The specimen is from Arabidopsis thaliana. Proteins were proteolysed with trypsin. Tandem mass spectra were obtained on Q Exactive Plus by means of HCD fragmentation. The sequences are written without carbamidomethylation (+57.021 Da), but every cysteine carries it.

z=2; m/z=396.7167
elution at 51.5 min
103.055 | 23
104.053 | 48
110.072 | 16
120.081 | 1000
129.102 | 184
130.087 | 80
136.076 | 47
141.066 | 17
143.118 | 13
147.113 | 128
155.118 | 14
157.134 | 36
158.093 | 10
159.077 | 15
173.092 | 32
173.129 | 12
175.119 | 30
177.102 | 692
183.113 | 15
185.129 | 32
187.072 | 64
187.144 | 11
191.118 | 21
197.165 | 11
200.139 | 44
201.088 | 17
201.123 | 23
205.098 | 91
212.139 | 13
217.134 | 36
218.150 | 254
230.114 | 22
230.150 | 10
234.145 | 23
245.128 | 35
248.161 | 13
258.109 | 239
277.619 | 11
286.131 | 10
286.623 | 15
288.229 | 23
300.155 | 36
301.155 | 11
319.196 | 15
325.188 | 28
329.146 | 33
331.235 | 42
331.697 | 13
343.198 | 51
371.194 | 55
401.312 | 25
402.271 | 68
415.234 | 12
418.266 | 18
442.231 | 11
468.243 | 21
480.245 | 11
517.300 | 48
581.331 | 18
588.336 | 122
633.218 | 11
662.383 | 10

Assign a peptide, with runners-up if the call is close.
GFADAIAK
Match probability: 99%

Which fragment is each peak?
y1: 147.113
y2: 218.150
y3: 331.235
y4: 402.271
y5: 517.300
y6: 588.336
b2: 205.098
y1-H2O: 129.102
y1-NH3: 130.087
y2-H2O: 200.139
y2-NH3: 201.123
a2: 177.102
AI-CO internal: 157.134
AD-CO internal: 159.077
AI internal: 185.129
AD internal: 187.072
ADA internal: 258.109
DAI internal: 300.155
ADAI internal: 371.194
imm F: 120.081

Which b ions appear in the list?
b2.

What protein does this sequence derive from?
Triose phosphate/phosphate translocator TPT, chloroplastic (TPT, Q9ZSR7), residues 309 to 316; it is shared, with other genes numbering 3.

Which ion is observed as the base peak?
What appears at m/z 120.081 is imm F, namely the immonium ion of phenylalanine.

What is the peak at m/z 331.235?
For m/z 331.235, the assignment is y3: the last 3 residues (IAK), charge 1+.